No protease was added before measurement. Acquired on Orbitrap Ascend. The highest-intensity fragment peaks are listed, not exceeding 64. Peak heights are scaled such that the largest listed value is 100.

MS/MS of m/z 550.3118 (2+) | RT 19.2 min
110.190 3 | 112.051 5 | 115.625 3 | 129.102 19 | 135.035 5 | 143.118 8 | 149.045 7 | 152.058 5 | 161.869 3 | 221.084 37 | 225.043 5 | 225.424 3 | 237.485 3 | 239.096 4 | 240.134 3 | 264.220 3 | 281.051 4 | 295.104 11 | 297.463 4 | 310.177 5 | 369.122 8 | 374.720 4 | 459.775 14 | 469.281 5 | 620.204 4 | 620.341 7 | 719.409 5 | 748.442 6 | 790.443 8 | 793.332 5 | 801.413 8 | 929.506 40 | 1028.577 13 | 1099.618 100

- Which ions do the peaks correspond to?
  1099.618 → p
929.506 → y7
459.775 → b8++
1028.577 → y8
143.118 → a2
790.443 → b7
801.413 → y6
310.177 → y2
719.409 → b6

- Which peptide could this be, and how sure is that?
  AVKEKYAKY
Match confidence: near certain
Other candidates: none close